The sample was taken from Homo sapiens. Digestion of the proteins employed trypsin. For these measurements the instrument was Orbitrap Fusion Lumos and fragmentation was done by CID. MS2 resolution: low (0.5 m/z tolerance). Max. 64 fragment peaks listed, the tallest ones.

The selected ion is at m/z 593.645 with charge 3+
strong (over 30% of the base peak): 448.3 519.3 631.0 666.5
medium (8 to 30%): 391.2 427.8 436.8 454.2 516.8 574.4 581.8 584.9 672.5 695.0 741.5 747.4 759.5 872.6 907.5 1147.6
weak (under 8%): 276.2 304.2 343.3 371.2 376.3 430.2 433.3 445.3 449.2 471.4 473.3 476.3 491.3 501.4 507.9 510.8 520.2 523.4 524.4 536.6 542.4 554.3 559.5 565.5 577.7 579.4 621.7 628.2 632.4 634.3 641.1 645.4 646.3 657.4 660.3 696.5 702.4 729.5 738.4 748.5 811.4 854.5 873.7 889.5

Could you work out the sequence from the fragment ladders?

Precursor m/z = 593.645, charge = 3+, neutral mass = 1777.913 Da.

The y ions, taken from the C-terminus, build up from water plus a proton (19.018):
y2 304.2: +285.2 = a gap consistent with E + R, or V + W
y3 391.2: +87.0 = S
y4 448.3: +57.1 = G
y5 519.3: +71.0 = A
y6 632.4: +113.1 = L/I
y7 747.4: +115.0 = D
y8 907.5: +160.1 = C(+57.02)
MH+ exceeds the last y ion by 871.4, corresponding to an open gap

Starting from a proton (1.007), the b series reads from the N-terminus:
b1 343.3: +342.3 = L/I with the terminal +229.16
b3 559.5: +216.2 = a gap consistent with D + T, or E + S
b4 672.5: +113.0 = L/I
b5 759.5: +87.0 = S
b6 872.6: +113.1 = L/I
b8 1147.6: +275.0 = a gap consistent with C(+57.02) + D, or F + Q, or M(+15.99) + Q

So far the sequence reads [TMT6plex]-L<216.2>LSLC[Carbamidomethyl]DLAGS<285.2>, with masses in place of the unread parts. Read L as L or I.

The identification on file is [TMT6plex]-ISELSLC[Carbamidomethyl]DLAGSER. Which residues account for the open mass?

216.2 Da is SE, whose residues add up to 216.075.
285.2 Da is ER, whose residues add up to 285.144.
The peptide's calculated mass is 1777.908 Da.

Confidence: secure
Annotation: y(2) at 304.2, b(1) at 343.3, y(3) at 391.2, b(6)(2+) at 436.8, y(4) at 448.3, y(4) iso1 at 449.2, y(8)(2+) at 454.2, y(9)(2+) at 510.8, b(7)(2+) at 516.8, y(5) at 519.3, y(5) iso1 at 520.2, y(10)(2+) at 554.3, b(3) at 559.5, b(8)(2+) at 574.4, b(9)(2+) at 631.0, y(6) at 632.4, b(10)(2+) at 666.5, b(4) at 672.5, b(11)(2+) at 695.0, b(12)(2+) at 738.4, b(5)-18 at 741.5, y(7) at 747.4, y(7) iso1 at 748.5, b(5) at 759.5, b(6)-18 at 854.5, b(6) at 872.6, b(6) iso1 at 873.7, y(8) at 907.5, b(8) at 1147.6